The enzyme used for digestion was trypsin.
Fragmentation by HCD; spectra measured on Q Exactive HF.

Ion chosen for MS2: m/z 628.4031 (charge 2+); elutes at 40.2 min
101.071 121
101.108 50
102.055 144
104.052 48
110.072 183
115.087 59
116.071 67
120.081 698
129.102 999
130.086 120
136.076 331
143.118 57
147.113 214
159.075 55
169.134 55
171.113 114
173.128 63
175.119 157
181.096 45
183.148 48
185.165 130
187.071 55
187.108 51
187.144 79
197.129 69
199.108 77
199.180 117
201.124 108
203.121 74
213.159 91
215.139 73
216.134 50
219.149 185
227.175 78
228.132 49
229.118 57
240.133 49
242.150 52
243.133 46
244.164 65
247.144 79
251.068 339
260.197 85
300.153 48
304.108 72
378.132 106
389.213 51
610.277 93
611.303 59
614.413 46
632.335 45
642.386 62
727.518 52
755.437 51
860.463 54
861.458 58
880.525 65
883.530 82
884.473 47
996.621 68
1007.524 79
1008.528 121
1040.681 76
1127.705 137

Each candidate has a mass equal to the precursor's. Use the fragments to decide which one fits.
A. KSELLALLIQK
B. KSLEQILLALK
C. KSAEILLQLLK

KSAEILLQLLK, choice C. Ion matches (b and y): 6 for A, 6 for B and 10 for C.

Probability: 99%
Identified fragments:
ion	m/z
y(1)	147.11
y(2)	260.20
y(5)	614.41
y(6)	727.52
y(9)	1040.68
y(10)	1127.71
b(2)	216.13
b(6)	642.39
b(8)	883.53
b(9)	996.62
y(1)-18	129.10
y(1)-17	130.09
b(2)-17	199.11
a(1)	101.11
Q immonium	101.07
E immonium	102.06